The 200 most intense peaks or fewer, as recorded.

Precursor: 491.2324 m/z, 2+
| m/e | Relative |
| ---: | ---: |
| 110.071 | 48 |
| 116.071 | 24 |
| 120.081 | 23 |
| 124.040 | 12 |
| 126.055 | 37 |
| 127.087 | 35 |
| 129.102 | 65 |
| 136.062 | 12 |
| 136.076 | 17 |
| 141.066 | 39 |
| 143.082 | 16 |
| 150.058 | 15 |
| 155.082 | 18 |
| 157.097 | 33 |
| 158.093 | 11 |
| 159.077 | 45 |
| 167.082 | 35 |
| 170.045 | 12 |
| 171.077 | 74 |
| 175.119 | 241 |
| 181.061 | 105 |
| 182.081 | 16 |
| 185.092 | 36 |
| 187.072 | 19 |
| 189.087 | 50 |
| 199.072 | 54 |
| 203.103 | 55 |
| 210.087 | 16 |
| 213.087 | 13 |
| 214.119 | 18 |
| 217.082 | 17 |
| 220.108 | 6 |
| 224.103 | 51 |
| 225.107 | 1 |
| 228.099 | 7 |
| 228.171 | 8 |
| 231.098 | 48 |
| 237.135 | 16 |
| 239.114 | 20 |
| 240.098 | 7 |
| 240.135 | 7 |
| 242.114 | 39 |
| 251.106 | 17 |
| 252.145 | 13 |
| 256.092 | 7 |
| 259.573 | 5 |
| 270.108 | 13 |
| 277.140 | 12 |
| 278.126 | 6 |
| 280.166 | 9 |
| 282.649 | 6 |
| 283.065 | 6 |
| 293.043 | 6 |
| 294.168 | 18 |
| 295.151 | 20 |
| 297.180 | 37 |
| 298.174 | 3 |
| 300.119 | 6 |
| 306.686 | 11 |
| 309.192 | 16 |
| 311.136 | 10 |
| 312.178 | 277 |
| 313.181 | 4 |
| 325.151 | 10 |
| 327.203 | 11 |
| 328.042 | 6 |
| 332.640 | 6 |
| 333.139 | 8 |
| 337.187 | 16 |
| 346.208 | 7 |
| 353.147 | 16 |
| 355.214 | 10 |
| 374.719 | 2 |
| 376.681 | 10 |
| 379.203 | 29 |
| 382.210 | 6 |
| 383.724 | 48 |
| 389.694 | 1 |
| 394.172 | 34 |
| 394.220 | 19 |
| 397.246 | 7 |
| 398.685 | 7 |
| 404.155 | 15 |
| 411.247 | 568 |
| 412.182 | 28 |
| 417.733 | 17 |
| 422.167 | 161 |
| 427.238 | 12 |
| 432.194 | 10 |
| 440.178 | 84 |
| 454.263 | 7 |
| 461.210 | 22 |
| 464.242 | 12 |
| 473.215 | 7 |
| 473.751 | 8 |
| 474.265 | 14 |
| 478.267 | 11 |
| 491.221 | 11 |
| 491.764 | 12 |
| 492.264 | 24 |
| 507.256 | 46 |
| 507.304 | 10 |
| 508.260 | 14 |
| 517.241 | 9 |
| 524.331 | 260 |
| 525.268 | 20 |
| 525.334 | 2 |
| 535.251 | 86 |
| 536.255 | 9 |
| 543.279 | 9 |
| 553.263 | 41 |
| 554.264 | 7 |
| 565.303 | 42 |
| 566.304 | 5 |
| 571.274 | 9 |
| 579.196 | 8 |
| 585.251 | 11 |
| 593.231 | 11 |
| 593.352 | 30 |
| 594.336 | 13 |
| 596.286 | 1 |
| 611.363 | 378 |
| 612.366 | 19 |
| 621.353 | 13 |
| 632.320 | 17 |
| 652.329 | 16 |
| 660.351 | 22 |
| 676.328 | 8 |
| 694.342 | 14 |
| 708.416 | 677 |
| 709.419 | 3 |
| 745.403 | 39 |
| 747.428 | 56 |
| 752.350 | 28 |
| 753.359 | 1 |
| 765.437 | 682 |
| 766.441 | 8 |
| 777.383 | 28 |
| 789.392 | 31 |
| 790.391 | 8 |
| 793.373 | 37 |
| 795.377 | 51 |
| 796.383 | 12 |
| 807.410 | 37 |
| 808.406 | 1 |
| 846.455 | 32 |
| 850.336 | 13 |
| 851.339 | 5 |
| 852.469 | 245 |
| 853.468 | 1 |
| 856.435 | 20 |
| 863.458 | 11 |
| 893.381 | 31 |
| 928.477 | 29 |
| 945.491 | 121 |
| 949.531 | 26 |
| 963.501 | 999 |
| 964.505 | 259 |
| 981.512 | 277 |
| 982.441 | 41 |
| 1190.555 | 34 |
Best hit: GETESVKTM
P(correct): 90%
Competing matches: none in contention
Chemical formula: C39H68N10O17S
Precursor mass error: +1.8 ppm
Explained intensity: 3%
Backbone bonds with an ion: 7 of 8
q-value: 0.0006
Species: Homo sapiens
Observed mass: 980.450 Da
Residues whose order the peaks leave open: G1-E2
Peaks accounted for: [(159.077, "a2"), (565.303, "y5"), (379.203, "y3"), (777.383, "y7-H2O"), (187.072, "b2"), (251.106, "y2"), (150.058, "y1"), (694.342, "y6"), (270.108, "b3-H2O"), (585.251, "b6-H2O"), (478.267, "y4"), (676.328, "y6-H2O"), (566.304, "y5 13C")]
Further peaks fit a co-eluting peptide: ESGPSIVHR (2+, m/z 491.26): y1 175.119, b2 217.082, y2 312.178, y3 411.247, y4 524.331, b6 571.274, y5 611.363, y6 708.416, y7 765.437, y8 852.469

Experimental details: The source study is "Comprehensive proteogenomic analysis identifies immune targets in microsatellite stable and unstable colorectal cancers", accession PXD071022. The biological source of the sample is Homo sapiens. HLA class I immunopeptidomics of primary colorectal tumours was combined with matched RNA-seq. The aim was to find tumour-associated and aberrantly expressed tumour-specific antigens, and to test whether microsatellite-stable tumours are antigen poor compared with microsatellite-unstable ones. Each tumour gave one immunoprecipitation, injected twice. Conditions of this sample: material: primary tumor tissue (colon); clinical group: colorectal adenocarcinoma; extract: HLA class I peptides (W6/32 immunoprecipitation). Enzyme field: none; sample not digested. Run on Orbitrap Ascend.